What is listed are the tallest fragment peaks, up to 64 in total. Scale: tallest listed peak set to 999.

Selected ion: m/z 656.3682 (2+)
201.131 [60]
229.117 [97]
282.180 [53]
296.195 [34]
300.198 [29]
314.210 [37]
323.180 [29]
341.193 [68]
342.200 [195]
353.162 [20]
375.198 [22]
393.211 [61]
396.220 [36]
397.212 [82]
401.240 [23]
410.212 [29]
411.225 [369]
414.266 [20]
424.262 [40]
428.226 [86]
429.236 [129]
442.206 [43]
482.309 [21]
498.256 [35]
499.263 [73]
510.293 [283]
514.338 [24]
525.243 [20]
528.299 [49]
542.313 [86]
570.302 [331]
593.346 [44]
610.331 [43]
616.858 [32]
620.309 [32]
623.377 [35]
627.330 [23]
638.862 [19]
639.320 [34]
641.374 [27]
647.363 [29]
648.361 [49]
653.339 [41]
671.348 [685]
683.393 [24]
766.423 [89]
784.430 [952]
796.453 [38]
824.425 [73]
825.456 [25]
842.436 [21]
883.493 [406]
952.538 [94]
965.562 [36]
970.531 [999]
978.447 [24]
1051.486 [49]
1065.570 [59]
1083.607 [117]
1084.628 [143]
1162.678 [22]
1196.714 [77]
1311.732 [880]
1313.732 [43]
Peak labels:
b2: 229.117
a3: 314.210
y2-18: 323.180
y2: 341.193
b3: 342.200
a4: 401.240
y3-18: 410.212
b4-18: 411.225
y3: 428.226
b4: 429.236
y4: 499.263
b5-18: 510.293
b5: 528.299
y10(2+): 542.313
y5: 570.302
b6-18: 623.377
prec-18(2+): 647.363
y6-18: 653.339
y6: 671.348
y7-18: 766.423
y7: 784.430
y8: 883.493
y9-18: 952.538
y9: 970.531
y10: 1083.607
y11: 1196.714
prec: 1311.732
Likeliest peptide: DLLSVLTAASH(+57.02)K
How sure: 70%
Also possible: DLLSVLTAASHK(+57.02), probability 5%; none of these, probability 25%

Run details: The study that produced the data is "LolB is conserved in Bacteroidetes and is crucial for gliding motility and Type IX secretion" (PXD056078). The biological material was derived from Flavobacterium johnsoniae. Protein digestion was performed with trypsin. Instrument of acquisition: timsTOF Pro.